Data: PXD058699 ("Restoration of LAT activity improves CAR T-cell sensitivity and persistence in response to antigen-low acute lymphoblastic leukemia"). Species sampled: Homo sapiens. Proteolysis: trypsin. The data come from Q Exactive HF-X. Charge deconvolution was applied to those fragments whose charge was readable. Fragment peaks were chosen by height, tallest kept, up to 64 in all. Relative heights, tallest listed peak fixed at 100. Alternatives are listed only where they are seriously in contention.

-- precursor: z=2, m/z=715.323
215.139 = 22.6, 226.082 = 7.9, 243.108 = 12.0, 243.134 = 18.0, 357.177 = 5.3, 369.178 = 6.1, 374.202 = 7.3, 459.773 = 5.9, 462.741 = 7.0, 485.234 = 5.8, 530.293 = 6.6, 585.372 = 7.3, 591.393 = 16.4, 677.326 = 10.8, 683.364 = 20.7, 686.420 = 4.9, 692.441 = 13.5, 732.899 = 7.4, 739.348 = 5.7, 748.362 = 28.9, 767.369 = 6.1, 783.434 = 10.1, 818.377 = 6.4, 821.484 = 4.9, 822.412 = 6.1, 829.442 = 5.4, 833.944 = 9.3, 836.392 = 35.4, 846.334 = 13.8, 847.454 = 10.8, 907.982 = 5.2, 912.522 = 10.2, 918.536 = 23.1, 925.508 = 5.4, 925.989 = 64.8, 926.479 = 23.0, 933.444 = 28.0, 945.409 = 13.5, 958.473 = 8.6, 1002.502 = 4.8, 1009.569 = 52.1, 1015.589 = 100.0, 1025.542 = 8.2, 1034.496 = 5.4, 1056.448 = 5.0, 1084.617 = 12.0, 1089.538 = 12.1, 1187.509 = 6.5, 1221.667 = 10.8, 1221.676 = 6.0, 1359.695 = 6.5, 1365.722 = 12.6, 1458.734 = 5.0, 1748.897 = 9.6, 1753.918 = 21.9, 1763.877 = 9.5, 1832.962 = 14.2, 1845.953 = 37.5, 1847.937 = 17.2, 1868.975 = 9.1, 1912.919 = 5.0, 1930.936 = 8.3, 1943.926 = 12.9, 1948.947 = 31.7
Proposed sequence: IENQVAM(ox)S(ph)FYK(+4) (0.99)
PTMs: oxidation on M7, phosphorylation on S8 and a SILAC label on K11 | Backbone bonds with an ion: 4 of 10 | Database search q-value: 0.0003 | Protein's organism: Homo sapiens | Order taken from the database: I1-E2, A6-K11
Fragment ions:
ion	m/z
a2	215.14
b2	243.13
b3	357.18
b4	485.23
y4-H3PO4	530.29
y5-H3PO4	677.33
y6-H3PO4	748.36
y6	846.33
y7	945.41
y8-NH3	1056.45
y9-H3PO4	1089.54
y9	1187.51